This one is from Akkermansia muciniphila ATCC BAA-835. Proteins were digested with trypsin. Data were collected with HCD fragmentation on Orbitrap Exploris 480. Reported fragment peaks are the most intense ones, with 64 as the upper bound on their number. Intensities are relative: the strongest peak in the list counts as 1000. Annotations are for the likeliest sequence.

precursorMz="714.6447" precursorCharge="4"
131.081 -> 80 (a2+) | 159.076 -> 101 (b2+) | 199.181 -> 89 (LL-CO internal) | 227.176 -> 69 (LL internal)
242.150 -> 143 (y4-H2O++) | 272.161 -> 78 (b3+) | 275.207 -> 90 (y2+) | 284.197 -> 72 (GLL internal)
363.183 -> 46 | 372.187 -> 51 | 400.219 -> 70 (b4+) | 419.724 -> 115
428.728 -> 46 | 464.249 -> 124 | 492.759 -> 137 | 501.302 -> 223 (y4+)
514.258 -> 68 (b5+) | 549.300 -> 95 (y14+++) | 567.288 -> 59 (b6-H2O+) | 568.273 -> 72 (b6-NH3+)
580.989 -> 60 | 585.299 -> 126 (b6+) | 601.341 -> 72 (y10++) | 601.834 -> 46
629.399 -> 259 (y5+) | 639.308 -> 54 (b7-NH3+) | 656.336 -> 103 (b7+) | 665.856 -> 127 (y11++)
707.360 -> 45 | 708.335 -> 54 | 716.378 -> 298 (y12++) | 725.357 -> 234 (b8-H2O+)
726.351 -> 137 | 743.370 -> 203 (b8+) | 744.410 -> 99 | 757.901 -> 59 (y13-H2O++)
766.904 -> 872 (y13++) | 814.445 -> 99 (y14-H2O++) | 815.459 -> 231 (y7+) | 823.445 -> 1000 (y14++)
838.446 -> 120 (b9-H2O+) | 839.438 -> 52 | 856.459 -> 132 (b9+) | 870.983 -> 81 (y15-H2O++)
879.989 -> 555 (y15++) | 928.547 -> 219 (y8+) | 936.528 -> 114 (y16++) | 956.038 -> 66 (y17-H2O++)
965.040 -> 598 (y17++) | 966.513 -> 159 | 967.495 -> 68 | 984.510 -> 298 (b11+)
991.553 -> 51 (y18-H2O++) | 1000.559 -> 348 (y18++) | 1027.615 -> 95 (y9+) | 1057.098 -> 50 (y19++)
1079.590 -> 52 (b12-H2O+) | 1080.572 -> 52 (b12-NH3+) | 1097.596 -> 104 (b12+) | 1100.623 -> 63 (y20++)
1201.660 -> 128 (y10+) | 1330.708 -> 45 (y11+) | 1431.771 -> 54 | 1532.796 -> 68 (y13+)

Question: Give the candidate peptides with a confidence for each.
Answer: SALQNAASIAGLLLTTEC[Propionamide]VIADKPEKK
Estimated confidence: fairly high

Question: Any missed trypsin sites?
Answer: The chain stayed uncut after K26, which makes 1.